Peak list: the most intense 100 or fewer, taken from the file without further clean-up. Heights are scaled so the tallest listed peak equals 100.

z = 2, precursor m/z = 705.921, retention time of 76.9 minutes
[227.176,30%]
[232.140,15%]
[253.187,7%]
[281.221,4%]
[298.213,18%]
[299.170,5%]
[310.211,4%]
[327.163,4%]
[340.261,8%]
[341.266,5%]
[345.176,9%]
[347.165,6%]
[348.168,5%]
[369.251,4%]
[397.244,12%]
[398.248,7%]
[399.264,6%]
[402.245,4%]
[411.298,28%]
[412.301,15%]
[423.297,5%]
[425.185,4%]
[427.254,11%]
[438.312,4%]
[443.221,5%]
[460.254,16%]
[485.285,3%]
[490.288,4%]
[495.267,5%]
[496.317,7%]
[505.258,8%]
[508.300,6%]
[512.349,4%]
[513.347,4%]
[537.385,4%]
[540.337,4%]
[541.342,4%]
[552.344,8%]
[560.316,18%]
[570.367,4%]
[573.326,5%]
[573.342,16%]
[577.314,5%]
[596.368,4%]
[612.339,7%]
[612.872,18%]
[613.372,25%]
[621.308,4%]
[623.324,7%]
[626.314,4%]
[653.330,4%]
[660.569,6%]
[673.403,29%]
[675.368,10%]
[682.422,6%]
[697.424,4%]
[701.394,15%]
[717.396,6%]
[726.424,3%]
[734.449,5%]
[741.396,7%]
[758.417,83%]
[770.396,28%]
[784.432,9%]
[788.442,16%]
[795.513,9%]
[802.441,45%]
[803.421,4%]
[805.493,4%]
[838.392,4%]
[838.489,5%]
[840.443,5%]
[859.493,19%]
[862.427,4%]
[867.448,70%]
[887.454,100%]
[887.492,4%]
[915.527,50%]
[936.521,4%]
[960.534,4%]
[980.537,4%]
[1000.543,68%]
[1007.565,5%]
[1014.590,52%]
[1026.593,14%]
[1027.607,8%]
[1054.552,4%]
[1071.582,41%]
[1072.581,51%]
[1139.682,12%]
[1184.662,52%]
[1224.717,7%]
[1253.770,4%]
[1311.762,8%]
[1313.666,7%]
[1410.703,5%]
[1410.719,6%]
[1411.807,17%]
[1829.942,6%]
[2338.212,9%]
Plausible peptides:
1. ILIALEGQLLDGR (possible)
2. ILLALEGQLLDGR (possible)
Leucine and isoleucine cannot be told apart here.
Annotated peaks under the best match: 227.176 -> b2, 232.140 -> y2, 298.213 -> int. LIA, 299.170 -> int. GQL, 340.261 -> b3, 347.165 -> y3, 411.298 -> b4, 412.301 -> b4 M+1, 427.254 -> int. IALE, 443.221 -> y4-NH3, 460.254 -> y4, 573.342 -> y5, 701.394 -> y6, 741.396 -> y7-NH3, 758.417 -> y7, 838.489 -> b8, 887.454 -> y8, 1000.543 -> y9, 1054.552 -> y10-NH3, 1071.582 -> y10, 1072.581 -> y10 M+1, 1184.662 -> y11

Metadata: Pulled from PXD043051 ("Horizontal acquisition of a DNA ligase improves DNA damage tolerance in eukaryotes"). The sample was obtained from Adineta vaga. Digestion protease: trypsin. The measurements were made on timsTOF Pro.